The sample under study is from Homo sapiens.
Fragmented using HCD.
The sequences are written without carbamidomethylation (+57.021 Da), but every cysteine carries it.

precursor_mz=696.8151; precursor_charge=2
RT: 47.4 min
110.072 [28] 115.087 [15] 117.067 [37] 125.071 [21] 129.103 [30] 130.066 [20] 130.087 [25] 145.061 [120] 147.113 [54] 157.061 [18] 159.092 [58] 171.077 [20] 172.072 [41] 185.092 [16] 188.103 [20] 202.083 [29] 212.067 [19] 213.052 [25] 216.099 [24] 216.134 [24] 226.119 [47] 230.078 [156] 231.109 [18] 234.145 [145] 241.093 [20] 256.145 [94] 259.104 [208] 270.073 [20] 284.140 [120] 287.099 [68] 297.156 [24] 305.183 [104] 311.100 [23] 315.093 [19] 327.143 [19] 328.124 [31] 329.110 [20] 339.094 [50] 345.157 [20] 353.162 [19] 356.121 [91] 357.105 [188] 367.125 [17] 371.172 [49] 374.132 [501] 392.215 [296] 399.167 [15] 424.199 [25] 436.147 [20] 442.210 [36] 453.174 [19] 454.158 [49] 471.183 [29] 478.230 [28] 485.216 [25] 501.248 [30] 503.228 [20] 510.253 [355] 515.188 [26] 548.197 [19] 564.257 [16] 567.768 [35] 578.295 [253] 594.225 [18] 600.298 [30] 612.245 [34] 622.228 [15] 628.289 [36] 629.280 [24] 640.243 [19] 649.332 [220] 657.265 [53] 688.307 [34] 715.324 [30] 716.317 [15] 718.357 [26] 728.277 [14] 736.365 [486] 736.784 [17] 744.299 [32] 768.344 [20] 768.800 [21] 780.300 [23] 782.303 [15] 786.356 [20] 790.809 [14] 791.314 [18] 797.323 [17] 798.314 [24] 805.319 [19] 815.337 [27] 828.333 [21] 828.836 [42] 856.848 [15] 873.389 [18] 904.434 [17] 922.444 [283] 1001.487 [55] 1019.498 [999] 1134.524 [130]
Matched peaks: 1019.498 y9 | 374.132 b4 | 736.365 y7 | 510.253 y9^2+ | 392.215 y4 | 922.444 y8 | 578.295 y5 | 649.332 y6 | 259.104 b3 | 357.105 b4-NH3 | 230.078 internal ND | 234.145 y2 | 1134.524 y10 | 284.140 internal PW | 145.061 b2 | 305.183 y3 | 256.145 internal PW-CO | 356.121 b4-H2O | 287.099 internal GND | 159.092 immonium W | 1001.487 y9-H2O | 147.113 y1 | 657.265 b6 | 371.172 internal PWS | 454.158 b5-NH3 | 172.072 internal GN | 117.067 a2 | 442.210 internal PWSA | 628.289 internal PWSAW | 567.768 y10^2+ | 688.307 prec-NH3^2+ | 744.299 b7 | 501.248 y9-H2O^2+ | 715.324 internal PWSAWS | 129.103 y1-H2O | 471.183 b5 | 202.083 internal ND-CO | 815.337 b8 | 718.357 y7-H2O | 130.087 y1-NH3 | 216.134 y2-H2O | 798.314 b8-NH3 | 345.157 internal WSA | 241.093 b3-H2O | 353.162 internal PWS-H2O | 640.243 b6-NH3 | 453.174 b5-H2O | 231.109 a3 | 904.434 y8-H2O | 797.323 b8-H2O | 399.167 internal DPW
Peptide call: SGNDPWSAWSASK - confident
Monoisotopic mass: 1391.6106 Da
Share of listed intensity explained: 84%
Bonds covered: 11 of 12
Protein match: Sorting nexin-9 (SNX9, Q9Y5X1)
Species: Homo sapiens
Precursor neutral mass: 1391.616 Da
Residues whose order the peaks leave open: S1-G2